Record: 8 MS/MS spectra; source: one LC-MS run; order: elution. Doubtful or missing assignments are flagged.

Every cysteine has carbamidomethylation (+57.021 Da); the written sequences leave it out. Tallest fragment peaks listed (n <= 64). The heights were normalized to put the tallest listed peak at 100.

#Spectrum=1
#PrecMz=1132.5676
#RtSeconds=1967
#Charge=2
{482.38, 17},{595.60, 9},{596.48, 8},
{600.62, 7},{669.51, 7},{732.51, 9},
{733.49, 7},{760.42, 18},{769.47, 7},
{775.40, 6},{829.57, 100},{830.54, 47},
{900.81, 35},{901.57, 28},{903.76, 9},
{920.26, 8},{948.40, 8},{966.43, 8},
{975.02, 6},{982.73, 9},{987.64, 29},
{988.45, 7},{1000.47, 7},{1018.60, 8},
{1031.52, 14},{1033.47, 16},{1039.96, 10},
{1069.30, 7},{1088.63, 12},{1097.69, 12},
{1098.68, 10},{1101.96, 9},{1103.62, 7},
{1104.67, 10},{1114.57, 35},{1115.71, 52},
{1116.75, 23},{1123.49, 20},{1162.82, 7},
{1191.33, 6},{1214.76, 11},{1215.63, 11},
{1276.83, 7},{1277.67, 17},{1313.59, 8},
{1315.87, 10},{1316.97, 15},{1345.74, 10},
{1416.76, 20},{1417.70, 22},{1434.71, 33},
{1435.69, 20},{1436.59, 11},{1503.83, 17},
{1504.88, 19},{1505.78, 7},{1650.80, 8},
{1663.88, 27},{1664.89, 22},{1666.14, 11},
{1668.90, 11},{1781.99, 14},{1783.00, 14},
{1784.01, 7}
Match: VSIYHCGMTVQSAPHLGHIR isolated at M+1 - 99%
Explained intensity: 66% | Measured neutral mass: 2263.121 Da (M+1 peak)
Fragment annotation: 482.38 = y4 | 595.60 = y5 | 732.51 = y6 | 829.57 = y7 | 987.64 = y9 | 1115.71 = y10 | 1214.76 = y11 | 1315.87 = y12 | 1503.83 = y14 | 1663.88 = y15 | 982.73 = y17++ | 760.42 = b6 | 948.40 = b8 | 1276.83 = b11 | 1434.71 = b13 | 1668.90 = b15 | 1781.99 = b16 | 920.26 = b17++ | 1097.69 = y10-H2O | 1031.52 = b9-H2O | 1345.74 = b12-H2O | 1416.76 = b13-H2O | 1417.70 = b13-NH3 | 1650.80 = b15-H2O | 900.81 = y16++ or y8 | 830.54 = y7 isotope | 988.45 = y9 isotope | 1116.75 = y10 isotope | 1435.69 = b13 isotope | 1504.88 = y14 isotope | 1664.89 = y15 isotope | 1783.00 = b16 isotope

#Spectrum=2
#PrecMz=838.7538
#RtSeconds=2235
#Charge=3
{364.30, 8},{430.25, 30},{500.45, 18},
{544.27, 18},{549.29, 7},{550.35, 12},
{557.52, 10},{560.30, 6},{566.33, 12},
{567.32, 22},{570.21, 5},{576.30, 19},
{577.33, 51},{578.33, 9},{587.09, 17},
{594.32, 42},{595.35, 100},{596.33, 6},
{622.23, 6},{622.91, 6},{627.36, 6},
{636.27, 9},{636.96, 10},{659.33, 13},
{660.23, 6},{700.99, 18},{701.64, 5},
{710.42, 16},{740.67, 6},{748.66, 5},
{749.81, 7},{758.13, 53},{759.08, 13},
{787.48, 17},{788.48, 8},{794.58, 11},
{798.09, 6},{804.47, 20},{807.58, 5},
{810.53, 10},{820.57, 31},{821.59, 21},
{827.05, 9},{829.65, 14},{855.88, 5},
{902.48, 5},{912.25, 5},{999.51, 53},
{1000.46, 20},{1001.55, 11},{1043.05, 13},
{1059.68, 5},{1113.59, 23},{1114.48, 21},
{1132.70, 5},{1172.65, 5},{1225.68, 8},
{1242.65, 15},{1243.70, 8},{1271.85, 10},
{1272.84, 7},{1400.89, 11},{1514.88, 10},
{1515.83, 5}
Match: LHLVVHSTGDLVENPDQDNPSAR isolated at M+1 - 75% or LHLVVHSTGDLVEN(deam)PDQDNPSAR - 25%
Measured neutral mass: 2513.240 Da (M+1 peak)
Fragment annotation, taking the likeliest candidate: 430.25 = y4 | 544.27 = y5 | 659.33 = y6 | 787.48 = y7 | 902.48 = y8 | 999.51 = y9 | 500.45 = y9++ | 1113.59 = y10 | 557.52 = y10++ | 1242.65 = y11 | 364.30 = b3 | 1059.68 = b10 | 1172.65 = b11 | 587.09 = b11++ | 1271.85 = b12 | 636.27 = b12++ | 1400.89 = b13 | 700.99 = b13++ | 1514.88 = b14 | 758.13 = b14++ | 627.36 = b12-H2O++ | 660.23 = y6 isotope | 788.48 = y7 isotope | 1000.46 = y9 isotope | 1243.70 = y11 isotope | 1272.84 = b12 isotope | 1515.83 = b14 isotope

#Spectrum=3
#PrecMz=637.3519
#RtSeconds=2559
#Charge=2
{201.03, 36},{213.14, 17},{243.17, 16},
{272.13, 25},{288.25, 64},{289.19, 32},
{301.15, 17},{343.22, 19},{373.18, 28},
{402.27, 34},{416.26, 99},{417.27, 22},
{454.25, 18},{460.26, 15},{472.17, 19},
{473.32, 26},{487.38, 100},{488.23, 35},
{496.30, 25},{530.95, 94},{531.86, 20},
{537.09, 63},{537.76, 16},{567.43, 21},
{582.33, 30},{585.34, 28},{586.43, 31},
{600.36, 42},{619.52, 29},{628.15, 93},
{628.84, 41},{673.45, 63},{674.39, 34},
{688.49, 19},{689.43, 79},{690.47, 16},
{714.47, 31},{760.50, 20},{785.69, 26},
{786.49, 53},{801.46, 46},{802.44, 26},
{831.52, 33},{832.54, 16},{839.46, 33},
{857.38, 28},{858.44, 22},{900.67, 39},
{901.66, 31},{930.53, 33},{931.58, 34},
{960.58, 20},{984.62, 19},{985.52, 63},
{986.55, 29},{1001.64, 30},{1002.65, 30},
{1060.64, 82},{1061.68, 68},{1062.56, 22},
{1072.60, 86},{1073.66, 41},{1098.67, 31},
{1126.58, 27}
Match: VLCDAQLALAAK isolated at M+1 - 95%
Explained intensity: 28% | Measured neutral mass: 1272.689 Da (M+1 peak)
Fragment annotation: 402.27 = y4 | 473.32 = y5 | 586.43 = y6 | 714.47 = y7 | 785.69 = y8 | 900.67 = y9 | 1060.64 = y10 | 530.95 = y10++ | 213.14 = b2 | 373.18 = b3 | 984.62 = b9 | 1126.58 = b11 | 272.13 = y3-NH3 | 460.26 = a4 | 628.15 = parent-H2O++ | 1061.68 = y10 isotope

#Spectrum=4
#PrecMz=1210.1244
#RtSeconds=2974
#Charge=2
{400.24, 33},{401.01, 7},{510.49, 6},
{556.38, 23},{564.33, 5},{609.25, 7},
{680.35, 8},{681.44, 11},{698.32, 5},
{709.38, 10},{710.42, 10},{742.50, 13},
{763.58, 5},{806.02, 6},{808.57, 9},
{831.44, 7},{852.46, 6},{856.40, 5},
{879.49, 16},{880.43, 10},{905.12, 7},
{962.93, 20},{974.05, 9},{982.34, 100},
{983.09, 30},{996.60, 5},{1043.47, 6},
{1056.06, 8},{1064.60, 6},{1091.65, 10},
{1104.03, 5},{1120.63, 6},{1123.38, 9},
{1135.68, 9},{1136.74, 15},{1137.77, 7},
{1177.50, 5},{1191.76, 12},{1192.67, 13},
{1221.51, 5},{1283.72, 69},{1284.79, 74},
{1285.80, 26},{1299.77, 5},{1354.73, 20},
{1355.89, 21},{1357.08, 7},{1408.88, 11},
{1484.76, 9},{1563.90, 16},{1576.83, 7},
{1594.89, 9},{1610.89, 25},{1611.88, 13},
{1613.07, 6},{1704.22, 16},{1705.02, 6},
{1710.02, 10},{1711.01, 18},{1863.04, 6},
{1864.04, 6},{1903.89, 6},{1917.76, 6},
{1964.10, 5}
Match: VIQDPGVVQQAPGSYHWGVPGAR isolated at M+1 - 90% or VIQDPGVVQQ(deam)APGSYHWGVPGAR - 5%
Explained intensity: 48% | Measured neutral mass: 2418.234 Da (M+1 peak)
Fragment annotation, taking the likeliest candidate: 400.24 = y4 | 556.38 = y6 | 742.50 = y7 | 879.49 = y8 | 1283.72 = y12 | 1354.73 = y13 | 1610.89 = y15 | 806.02 = y15++ | 1710.02 = y16 | 905.12 = y17++ | 982.34 = y19++ | 709.38 = b7 | 808.57 = b8 | 1064.60 = b10 | 1135.68 = b11 | 1863.04 = b17 | 681.44 = a7 | 880.43 = y8 isotope | 1355.89 = y13 isotope | 1611.88 = y15 isotope | 1864.04 = b17 isotope

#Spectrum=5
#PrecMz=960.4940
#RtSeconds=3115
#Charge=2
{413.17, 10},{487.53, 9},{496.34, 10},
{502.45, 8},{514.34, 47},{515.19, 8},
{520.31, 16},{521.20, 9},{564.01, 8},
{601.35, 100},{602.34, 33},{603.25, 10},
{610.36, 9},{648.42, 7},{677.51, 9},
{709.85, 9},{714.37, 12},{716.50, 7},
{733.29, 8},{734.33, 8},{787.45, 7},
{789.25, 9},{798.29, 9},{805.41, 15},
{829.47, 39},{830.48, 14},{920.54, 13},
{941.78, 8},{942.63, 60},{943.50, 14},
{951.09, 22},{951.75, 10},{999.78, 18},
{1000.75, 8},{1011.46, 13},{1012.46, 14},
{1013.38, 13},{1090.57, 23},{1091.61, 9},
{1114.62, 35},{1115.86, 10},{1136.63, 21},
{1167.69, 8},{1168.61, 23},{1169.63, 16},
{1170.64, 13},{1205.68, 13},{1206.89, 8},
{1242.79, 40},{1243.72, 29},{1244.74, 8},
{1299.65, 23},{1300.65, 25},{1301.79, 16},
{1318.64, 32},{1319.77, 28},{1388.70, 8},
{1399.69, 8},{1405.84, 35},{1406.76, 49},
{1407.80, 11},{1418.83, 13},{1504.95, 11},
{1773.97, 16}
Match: IATEVYGADGIDISPQAAK isolated at M+1 - 99%
Explained intensity: 65% | Measured neutral mass: 1918.973 Da (M+1 peak)
Fragment annotation: 601.35 = y6 | 714.37 = y7 | 829.47 = y8 | 942.63 = y9 | 1114.62 = y11 | 1242.79 = y13 | 1405.84 = y14 | 1504.95 = y15 | 677.51 = b6 | 805.41 = b8 | 920.54 = b9 | 1090.57 = b11 | 1205.68 = b12 | 1318.64 = b13 | 1167.69 = y12-H2O | 1168.61 = y12-NH3 | 716.50 = b7-H2O | 787.45 = b8-H2O | 1300.65 = b13-H2O | 496.34 = b5-H2O or y5-H2O | 514.34 = y5 or b5 | 951.09 = parent-H2O++ | 602.34 = y6 isotope | 830.48 = y8 isotope | 943.50 = y9 isotope | 1091.61 = b11 isotope | 1169.63 = y12-NH3 isotope | 1243.72 = y13 isotope | 1301.79 = b13-H2O isotope | 1319.77 = b13 isotope

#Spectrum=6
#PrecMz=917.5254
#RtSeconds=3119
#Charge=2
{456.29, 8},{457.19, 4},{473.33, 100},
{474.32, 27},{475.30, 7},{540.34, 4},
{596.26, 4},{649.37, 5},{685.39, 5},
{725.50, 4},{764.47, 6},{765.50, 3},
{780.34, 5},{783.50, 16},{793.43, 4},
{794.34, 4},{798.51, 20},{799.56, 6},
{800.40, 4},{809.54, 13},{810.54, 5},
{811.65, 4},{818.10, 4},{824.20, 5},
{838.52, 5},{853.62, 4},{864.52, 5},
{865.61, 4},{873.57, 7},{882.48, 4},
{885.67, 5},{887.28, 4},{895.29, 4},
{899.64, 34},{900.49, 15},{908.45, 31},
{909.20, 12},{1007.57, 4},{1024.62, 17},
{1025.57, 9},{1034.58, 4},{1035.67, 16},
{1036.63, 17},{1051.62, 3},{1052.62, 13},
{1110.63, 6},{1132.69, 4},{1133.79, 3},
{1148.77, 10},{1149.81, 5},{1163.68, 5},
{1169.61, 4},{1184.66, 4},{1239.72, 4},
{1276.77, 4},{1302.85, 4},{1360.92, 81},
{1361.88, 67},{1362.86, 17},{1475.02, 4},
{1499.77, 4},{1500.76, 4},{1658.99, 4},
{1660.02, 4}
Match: AAGQVLIRPELPDLGQR isolated at M+1 - 80% or AAGQ(deam)VLIRPELPDLGQR - 5%
Measured neutral mass: 1833.036 Da (M+1 peak)
Fragment annotation, taking the likeliest candidate: 473.33 = y4 | 685.39 = y6 | 798.51 = y7 | 1024.62 = y9 | 540.34 = b6 | 809.54 = b8 | 1035.67 = b10 | 1148.77 = b11 | 1360.92 = b13 | 1658.99 = b16 | 456.29 = y4-NH3 | 1163.68 = y10-NH3 | 1276.77 = y11-NH3 | 908.45 = parent-H2O++ | 474.32 = y4 isotope | 799.56 = y7 isotope | 810.54 = b8 isotope | 1025.57 = y9 isotope | 1149.81 = b11 isotope | 1361.88 = b13 isotope | 1660.02 = b16 isotope

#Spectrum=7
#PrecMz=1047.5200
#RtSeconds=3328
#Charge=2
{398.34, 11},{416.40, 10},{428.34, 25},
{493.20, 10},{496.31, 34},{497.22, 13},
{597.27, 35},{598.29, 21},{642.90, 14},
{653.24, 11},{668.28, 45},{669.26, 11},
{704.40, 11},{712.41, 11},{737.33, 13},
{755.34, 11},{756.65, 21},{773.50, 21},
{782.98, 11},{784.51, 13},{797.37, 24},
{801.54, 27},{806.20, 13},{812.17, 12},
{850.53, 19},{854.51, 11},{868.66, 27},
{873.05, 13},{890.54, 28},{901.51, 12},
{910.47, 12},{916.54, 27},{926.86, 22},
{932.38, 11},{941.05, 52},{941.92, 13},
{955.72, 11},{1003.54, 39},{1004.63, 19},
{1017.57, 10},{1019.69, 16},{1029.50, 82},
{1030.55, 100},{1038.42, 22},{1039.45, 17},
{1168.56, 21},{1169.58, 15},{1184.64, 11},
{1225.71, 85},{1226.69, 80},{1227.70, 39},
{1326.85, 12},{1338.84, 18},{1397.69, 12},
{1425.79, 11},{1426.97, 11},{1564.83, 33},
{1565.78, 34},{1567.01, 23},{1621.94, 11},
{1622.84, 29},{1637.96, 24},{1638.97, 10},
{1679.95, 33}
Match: VITTGGPELGEELEATGYEK isolated at M+1 - 99%
Explained intensity: 44% | Measured neutral mass: 2093.025 Da (M+1 peak)
Fragment annotation: 496.31 = y4 | 597.27 = y5 | 668.28 = y6 | 797.37 = y7 | 910.47 = y8 | 1168.56 = y10 | 1225.71 = y11 | 1338.84 = y12 | 1564.83 = y14 | 782.98 = y14++ | 1621.94 = y15 | 890.54 = y17++ | 941.05 = y18++ | 755.34 = b8 | 868.66 = b9 | 1425.79 = b14 | 737.33 = b8-H2O | 850.53 = b9-H2O | 497.22 = y4 isotope | 669.26 = y6 isotope | 1169.58 = y10 isotope | 1226.69 = y11 isotope | 1426.97 = b14 isotope | 1565.78 = y14 isotope

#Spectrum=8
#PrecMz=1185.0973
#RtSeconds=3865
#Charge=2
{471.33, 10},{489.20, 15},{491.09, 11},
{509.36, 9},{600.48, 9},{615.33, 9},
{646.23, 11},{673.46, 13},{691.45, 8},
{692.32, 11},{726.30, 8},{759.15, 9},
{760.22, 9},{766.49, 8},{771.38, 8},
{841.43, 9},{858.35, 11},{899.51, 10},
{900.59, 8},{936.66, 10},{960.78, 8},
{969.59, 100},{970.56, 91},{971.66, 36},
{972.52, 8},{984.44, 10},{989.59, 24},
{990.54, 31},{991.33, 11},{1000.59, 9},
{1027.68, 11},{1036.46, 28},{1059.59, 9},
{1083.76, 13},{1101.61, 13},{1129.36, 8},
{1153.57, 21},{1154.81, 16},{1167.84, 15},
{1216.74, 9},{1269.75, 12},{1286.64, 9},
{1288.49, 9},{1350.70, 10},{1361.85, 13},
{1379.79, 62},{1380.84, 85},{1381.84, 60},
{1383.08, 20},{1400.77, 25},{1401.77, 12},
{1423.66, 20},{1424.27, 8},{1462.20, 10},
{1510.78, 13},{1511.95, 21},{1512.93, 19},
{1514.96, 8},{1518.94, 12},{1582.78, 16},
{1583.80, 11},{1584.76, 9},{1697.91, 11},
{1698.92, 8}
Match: IGQPIYDAMPEAIPLGHFDGAR isolated at M+1 - 90%
Explained intensity: 21% | Measured neutral mass: 2368.180 Da (M+1 peak)
Fragment annotation: 969.59 = y9 | 1153.57 = y11 | 1379.79 = y13 | 1510.78 = y14 | 509.36 = b5 | 989.59 = b9 | 1286.64 = b12 | 841.43 = b8-NH3

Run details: Derived from Cutibacterium granulosum DSM 20700. Peptides were produced with trypsin as the protease. MS2 spectra: CID, acquired on Orbitrap Fusion Lumos. Fragment tolerance: 0.5 m/z.